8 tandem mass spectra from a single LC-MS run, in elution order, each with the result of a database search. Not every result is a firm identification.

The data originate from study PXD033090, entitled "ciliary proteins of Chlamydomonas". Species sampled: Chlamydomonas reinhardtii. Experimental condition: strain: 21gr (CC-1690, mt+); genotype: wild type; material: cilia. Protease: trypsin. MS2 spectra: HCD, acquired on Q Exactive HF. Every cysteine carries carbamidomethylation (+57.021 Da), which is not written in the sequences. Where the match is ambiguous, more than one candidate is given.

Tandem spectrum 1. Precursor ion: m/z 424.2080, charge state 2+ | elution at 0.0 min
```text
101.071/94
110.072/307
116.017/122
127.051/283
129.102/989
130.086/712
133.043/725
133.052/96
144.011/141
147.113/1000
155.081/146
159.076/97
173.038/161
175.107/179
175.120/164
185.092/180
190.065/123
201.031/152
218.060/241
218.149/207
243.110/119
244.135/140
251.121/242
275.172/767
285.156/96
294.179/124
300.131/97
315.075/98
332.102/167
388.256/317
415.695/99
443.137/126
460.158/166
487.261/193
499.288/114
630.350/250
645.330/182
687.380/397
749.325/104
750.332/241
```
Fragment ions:
mz,ion
147.113,y1 +K
218.149,y2 +A
630.350,y8
687.380,y9 +G
218.060,b2 +CG
129.102,y1-H2O
130.086,y1-NH3
133.043,a1
190.065,a2
415.695,p-NH3^2
285.156,internal AAAA
Top candidate: CGAAGAAAAK
Confidence: 0.55

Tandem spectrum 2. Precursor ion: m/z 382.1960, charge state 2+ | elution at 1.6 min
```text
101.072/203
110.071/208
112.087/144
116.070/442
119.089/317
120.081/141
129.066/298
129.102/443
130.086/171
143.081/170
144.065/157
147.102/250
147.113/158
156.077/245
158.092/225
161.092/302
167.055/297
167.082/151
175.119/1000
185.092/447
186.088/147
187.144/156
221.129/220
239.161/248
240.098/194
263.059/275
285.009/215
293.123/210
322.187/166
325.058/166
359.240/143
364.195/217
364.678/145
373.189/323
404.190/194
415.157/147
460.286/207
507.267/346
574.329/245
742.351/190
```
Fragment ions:
mz,ion
175.119,y1 +R
507.267,y5
186.088,b2 +QG
240.098,b3-NH3
101.072,a1
158.092,a2
373.189,p-H2O^2
112.087,imm R-NH3
120.081,imm F
Top candidate: QGAAGFGR
Confidence: 0.45

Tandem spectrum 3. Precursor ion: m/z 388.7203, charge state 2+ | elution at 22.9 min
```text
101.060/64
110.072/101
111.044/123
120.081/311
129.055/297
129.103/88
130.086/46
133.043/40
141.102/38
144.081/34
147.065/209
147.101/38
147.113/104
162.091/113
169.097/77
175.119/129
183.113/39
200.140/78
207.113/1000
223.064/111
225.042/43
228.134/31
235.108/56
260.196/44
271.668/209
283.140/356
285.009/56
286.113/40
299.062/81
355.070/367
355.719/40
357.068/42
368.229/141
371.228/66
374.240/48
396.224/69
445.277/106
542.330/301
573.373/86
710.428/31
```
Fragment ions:
mz,ion
147.113,y1 +K
260.196,y2 +I
374.240,y3 +N
445.277,y4 +A
542.330,y5 +P
271.668,y5^2
235.108,b2 +SF
129.103,y1-H2O
130.086,y1-NH3
207.113,a2
141.102,internal PA-CO
169.097,internal PA
200.140,internal NI-CO
228.134,internal NI
283.140,internal PAN
396.224,internal PANI
120.081,imm F
Top candidate: SFPANIK
Confidence: 0.90
Modified residues: none
Chemical formula: C36H57N9O10
Precursor mass error: +4.1 ppm
Cleavages seen: 5 of 6
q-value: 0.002
Protein match: AAA+ ATPase domain-containing protein (CHLRE_02g107050v5, A0A2K3E2P7)

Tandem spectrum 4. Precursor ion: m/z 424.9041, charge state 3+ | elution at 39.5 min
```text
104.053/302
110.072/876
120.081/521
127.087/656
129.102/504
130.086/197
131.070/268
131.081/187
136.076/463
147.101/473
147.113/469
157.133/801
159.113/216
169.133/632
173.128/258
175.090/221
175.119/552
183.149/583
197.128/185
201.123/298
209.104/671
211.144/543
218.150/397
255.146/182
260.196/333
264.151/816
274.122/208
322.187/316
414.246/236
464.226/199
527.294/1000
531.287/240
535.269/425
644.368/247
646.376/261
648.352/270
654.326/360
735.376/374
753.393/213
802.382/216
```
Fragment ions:
mz,ion
147.113,y1 +K
218.150,y2 +A
129.102,y1-H2O
130.086,y1-NH3
201.123,y2-NH3
157.133,a2
322.187,internal IAH
110.072,imm H
136.076,imm Y
Top candidate: AIAHLYSAVEAK
Confidence: 0.60

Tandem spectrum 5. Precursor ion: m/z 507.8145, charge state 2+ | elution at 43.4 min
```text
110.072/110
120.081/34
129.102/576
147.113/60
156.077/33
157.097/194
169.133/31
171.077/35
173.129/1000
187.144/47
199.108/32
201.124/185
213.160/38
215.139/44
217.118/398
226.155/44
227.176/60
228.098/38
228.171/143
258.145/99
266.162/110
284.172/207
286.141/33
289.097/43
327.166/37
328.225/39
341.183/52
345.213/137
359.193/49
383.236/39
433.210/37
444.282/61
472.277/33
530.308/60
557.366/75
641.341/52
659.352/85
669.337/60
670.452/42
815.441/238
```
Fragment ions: nothing assigned
Top candidate: unidentified

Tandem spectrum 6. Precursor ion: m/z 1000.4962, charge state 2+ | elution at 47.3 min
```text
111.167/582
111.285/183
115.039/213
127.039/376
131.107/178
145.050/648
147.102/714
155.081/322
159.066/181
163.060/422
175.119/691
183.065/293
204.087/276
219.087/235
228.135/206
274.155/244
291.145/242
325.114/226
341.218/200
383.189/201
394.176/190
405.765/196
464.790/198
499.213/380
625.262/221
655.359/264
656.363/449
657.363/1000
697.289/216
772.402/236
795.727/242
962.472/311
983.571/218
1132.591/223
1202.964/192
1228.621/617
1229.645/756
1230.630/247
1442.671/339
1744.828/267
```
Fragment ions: nothing assigned
Top candidate: none found

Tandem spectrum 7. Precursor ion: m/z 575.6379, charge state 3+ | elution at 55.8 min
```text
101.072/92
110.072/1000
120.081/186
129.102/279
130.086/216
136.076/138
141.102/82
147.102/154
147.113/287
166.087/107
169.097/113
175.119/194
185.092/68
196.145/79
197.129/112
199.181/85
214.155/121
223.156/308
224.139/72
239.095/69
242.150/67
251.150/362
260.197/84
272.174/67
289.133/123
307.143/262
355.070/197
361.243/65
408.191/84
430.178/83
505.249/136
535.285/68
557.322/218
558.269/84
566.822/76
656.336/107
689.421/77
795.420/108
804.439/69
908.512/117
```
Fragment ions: nothing assigned
Top candidate: unassigned

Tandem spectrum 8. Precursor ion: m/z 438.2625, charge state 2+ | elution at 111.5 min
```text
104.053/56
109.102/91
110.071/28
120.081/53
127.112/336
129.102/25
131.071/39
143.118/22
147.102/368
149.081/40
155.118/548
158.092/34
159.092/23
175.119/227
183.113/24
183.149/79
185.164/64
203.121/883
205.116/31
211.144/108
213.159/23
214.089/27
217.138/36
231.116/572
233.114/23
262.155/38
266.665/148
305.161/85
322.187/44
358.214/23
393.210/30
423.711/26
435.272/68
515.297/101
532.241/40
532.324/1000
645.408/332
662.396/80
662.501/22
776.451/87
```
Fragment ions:
mz,ion
175.119,y1 +R
322.187,y2 +F
435.272,y3 +L
532.324,y4 +P
266.665,y4^2
645.408,y5 +I
776.451,y6 +M
231.116,b2 +VM
158.092,y1-NH3
305.161,y2-NH3
515.297,y4-NH3
203.121,a2
183.149,internal IP-CO
211.144,internal IP
358.214,internal PLF
104.053,imm M
120.081,imm F
Top candidate: VMIPLFR
Confidence: 0.98
Modified residues: none
Chemical formula: C42H70N10O8S
Precursor mass error: +0.6 ppm
Cleavages seen: 6 of 6
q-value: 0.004
Protein match: Serine/threonine protein phosphatase 2A regulatory subunit (CHLRE_13g567800v5, A8HS05)